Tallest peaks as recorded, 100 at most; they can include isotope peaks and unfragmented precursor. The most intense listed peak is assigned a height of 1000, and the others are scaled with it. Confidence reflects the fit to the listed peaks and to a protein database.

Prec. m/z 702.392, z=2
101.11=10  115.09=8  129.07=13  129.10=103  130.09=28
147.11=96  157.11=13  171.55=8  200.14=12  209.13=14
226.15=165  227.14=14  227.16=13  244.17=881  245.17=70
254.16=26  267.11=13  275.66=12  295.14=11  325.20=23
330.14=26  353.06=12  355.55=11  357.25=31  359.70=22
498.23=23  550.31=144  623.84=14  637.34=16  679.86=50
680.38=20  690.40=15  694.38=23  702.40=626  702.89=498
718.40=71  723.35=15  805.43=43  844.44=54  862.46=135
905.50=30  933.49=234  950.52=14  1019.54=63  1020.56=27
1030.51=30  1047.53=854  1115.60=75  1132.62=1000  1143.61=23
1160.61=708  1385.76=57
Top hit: RPAPQPASGANIPK
How sure: 99%
Modified residues: none | Monoisotopic mass: 1402.7681 Da | Matched intensity: 75% | Backbone bonds with an ion: 10 of 13 | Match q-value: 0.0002 | Observed mass: 1402.769 Da | Order not fixed by the main ion series: R1-P2, P4-Q5, P6-A7
Peak identities:
| m/z | ion |
|---|---|
| 1132.62 | y12-18 |
| 244.17 | y2 |
| 1047.53 | b11 |
| 1160.61 | b12 |
| 933.49 | b10 |
| 226.15 | y2-18 |
| 550.31 | b5 |
| 862.46 | b9 |
| 129.10 | y1-18 |
| 147.11 | y1 |
| 718.40 | b7 |
| 245.17 | y2 13C |
| 1019.54 | a11 |
| 844.44 | b9-18 |
| 805.43 | b8 |
| 357.25 | y3 |
| 1030.51 | b11-17 |
| 130.09 | y1-17 |
| 330.14 | SGAN internal |
| 254.16 | b2 |
| 325.20 | b3 |
| 498.23 | PASGAN internal |
| 359.70 | b7^2+ |
| 690.40 | a7 |
| 227.14 | y2-17 |
| 129.07 | GA internal |
| 227.16 | y2-18 13C |
| 101.11 | immonium K |

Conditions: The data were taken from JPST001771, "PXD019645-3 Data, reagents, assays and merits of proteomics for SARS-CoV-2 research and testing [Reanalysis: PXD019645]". Experimental condition: material: cells. Peptides were generated by digestion with trypsin. MS used: Orbitrap Fusion Lumos.